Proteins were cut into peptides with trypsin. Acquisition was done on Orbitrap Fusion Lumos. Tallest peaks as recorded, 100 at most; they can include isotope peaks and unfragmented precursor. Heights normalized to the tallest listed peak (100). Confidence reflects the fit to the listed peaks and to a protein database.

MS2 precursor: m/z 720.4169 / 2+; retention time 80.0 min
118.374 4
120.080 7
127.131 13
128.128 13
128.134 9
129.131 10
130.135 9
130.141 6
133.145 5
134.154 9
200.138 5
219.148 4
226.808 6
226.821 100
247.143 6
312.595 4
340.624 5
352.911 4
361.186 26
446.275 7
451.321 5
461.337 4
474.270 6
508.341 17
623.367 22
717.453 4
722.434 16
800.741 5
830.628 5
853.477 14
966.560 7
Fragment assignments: 120.080 = imm(F), 127.131 = reporter, 128.128 = reporter, 128.134 = reporter, 129.131 = reporter, 130.135 = reporter, 130.141 = reporter, 133.145 = reporter, 134.154 = reporter, 219.148 = a_2, 247.143 = b_2, 361.186 = b_3, 446.275 = a_4, 451.321 = y_1, 474.270 = b_4, 508.341 = y_2, 623.367 = y_3, 722.434 = y_4, 853.477 = y_5, 966.560 = y_6
Top candidate: FVNILMVDGK[TMTpro]
Est. probability: 99%
Theoretical neutral mass: 1438.8179 Da | Cleavages seen: 8 of 9 | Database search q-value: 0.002 | Measured neutral mass: 1438.819 Da | Residues whose order the peaks leave open: F1-V2